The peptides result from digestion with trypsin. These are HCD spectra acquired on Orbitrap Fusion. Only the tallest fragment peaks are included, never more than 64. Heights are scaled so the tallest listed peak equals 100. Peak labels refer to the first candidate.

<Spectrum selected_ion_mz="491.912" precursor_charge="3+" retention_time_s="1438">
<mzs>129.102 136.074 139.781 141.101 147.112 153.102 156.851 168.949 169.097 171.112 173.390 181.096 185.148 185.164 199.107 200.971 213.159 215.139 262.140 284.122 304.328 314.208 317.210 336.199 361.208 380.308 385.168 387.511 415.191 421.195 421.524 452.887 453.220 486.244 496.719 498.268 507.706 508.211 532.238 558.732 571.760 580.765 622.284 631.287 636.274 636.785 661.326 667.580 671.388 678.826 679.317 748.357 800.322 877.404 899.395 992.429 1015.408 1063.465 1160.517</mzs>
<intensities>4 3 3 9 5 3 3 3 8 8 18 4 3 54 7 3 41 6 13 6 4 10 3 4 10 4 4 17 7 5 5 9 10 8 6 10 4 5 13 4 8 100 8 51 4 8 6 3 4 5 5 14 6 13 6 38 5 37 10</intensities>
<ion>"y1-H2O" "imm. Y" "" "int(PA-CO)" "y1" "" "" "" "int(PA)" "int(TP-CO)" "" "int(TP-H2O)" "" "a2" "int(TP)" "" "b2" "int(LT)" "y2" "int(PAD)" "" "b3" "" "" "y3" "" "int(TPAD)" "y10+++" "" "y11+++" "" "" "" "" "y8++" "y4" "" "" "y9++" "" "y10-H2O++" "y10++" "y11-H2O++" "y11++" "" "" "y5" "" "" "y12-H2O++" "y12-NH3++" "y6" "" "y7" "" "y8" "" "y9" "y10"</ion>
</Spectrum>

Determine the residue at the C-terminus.
K, that is, lysine.

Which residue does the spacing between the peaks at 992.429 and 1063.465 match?
Gap 71.036: alanine (A), residue mass 71.037.

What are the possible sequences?
VLTPADESYHVDK
Reliability: high, 99%
Alternatives: none